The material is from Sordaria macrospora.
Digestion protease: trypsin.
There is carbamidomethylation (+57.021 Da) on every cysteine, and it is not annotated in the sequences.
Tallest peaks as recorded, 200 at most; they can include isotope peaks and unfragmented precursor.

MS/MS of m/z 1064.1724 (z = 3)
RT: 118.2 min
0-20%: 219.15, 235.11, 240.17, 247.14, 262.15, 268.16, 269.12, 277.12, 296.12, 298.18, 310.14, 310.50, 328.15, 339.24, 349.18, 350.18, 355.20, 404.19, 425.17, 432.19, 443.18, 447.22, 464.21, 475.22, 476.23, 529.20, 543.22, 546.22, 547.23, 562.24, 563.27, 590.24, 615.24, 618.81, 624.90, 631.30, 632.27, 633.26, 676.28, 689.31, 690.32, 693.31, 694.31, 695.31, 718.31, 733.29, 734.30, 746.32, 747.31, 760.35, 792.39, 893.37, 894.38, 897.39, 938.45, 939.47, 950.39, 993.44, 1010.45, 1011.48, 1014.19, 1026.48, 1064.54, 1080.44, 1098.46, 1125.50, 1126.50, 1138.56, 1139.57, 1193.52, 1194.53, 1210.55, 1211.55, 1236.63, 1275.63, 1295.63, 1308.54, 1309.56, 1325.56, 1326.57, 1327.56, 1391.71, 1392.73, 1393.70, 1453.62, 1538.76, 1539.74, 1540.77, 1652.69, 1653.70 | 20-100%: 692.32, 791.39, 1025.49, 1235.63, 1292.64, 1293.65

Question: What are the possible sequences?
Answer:
1) AEPGNYNFGFIDPTEFVGPISFVEVDSSR, 99%

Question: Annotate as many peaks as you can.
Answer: 219.15 -> int FV-CO, 235.11 -> int SF, 247.14 -> int FV, 262.15 -> y2+, 268.16 -> int GPI, 269.12 -> int PGN, 277.12 -> int EF, 298.18 -> int PIS, 310.14 -> int PTE-H2O, 328.15 -> int PTE, 349.18 -> y3+, 350.18 -> y3+ isotope, 355.20 -> int GPIS, 432.19 -> int PGNY, 443.18 -> int DPTE, 464.21 -> y4+, 475.22 -> int PTEF, 476.23 -> int PTEF isotope, 546.22 -> int PGNYN, 547.23 -> int PGNYN isotope, 563.27 -> y5+, 615.24 -> b6-NH3+, 631.30 -> int PTEFVG, 632.27 -> b6+, 692.32 -> y6+, 718.31 -> a7+, 746.32 -> b7+, 791.39 -> y7+, 792.39 -> y7+ isotope, 893.37 -> b8+, 894.38 -> b8+ isotope, 938.45 -> y8+, 950.39 -> b9+, 1025.49 -> y9+, 1026.48 -> y9+ isotope, 1080.44 -> b10-NH3+, 1138.56 -> y10+, 1139.57 -> y10+ isotope, 1193.52 -> b11-NH3+, 1194.53 -> b11-NH3+ isotope, 1210.55 -> b11+, 1211.55 -> b11+ isotope, 1235.63 -> y11+, 1236.63 -> y11+ isotope, 1275.63 -> y12-NH3+, 1292.64 -> y12+, 1293.65 -> y12+ isotope, 1308.54 -> b12-NH3+, 1325.56 -> b12+, 1391.71 -> y13+, 1538.76 -> y14+, 1652.69 -> b15+, 1653.70 -> b15+ isotope

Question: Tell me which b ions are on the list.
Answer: b6, b7, b8, b9, b11, b12 and b15.